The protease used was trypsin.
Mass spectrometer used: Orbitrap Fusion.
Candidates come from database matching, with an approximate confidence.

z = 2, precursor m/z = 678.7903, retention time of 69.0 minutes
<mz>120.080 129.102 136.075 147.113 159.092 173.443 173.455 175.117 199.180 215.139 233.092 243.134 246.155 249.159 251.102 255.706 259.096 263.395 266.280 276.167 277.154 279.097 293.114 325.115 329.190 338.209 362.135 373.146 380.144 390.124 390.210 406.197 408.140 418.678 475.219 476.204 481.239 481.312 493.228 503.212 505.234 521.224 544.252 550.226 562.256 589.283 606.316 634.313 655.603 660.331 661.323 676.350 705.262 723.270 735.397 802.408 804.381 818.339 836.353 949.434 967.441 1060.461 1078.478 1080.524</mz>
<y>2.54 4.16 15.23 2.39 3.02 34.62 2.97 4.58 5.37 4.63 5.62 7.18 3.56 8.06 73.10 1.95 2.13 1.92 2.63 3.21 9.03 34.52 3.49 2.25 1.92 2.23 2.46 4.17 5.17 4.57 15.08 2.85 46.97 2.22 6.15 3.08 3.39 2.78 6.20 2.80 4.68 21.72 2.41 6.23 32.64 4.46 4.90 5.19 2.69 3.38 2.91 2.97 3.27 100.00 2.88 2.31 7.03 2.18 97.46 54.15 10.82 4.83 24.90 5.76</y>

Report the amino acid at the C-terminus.
R = arginine.

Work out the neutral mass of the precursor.
1355.566 Da, calculated as (m/z − 1.00728) × 2.

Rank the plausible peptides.
N(deam)YELLC(cm)GDNTR, 99%

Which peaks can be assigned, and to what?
{"723.270": "y6", "836.353": "y7", "251.102": "a2", "949.434": "y8", "408.140": "b3", "279.097": "b2", "562.256": "y5", "1078.478": "y9", "521.224": "b4", "136.075": "imm. Y", "390.210": "y3", "243.134": "internal EL", "493.228": "a4", "475.219": "y8++", "634.313": "b5", "380.144": "a3", "1060.461": "y9-H2O", "505.234": "y4", "215.139": "internal EL-CO", "175.117": "y1", "390.124": "b3-H2O", "293.114": "internal YE", "705.262": "y6-H2O", "276.167": "y2", "406.197": "internal YEL", "503.212": "b4-H2O", "362.135": "y6++", "544.252": "y5-H2O", "418.678": "y7++", "818.339": "y7-H2O"}

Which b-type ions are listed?
b2, b3, b4 and b5.

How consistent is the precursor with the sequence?
The m/z calculates to 678.7904, so the error is -0.2 ppm.

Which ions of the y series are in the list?
y1, y2, y3, y4, y5, y6, y7, y8 and y9.